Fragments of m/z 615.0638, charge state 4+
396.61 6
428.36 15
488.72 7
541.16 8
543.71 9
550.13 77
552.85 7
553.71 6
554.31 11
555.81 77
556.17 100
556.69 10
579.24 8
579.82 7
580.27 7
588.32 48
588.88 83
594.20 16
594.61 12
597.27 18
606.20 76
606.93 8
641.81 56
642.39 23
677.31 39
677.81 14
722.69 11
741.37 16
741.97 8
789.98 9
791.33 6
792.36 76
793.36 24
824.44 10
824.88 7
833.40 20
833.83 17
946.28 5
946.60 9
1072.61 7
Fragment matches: {"y(11)+++": 428.36, "b(7)++": 552.85, "y(15)+++": 556.17, "y(16)+++": 594.61, "b(2)": 606.20, "y(11)++": 641.81, "y(12)++": 677.81, "y(13)++": 741.37, "b(4)": 792.36, "b(4) isotope": 793.36, "y(15)-H2O++": 824.44, "y(15)++": 833.40}
Top hit: (+304.21)-WDADPSQAPTERPDLAEVR [highly likely]
Formula: C100[13C]7H166N28[15N]2O36 | Backbone bonds with an ion: 6 of 18 | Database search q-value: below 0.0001 | From protein: chorismate mutase (KY5_7676, A0A291QMI0) | Residues: 130-148 | Neutral mass: 2456.226 Da | Residues whose order the peaks leave open: W1-D2, P5-S6, P9-R19

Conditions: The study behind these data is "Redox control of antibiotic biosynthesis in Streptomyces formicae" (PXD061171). Species sampled: Streptomyces formicae. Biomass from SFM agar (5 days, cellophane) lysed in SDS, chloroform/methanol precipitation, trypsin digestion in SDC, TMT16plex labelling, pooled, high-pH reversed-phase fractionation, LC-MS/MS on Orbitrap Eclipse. The sample: material: whole-cell biomass; medium: SFM agar; time: 5 days growth. The sample was digested using trypsin. MS2 spectra: CID, acquired on Orbitrap Eclipse. MS2 resolution: low (0.5 m/z tolerance).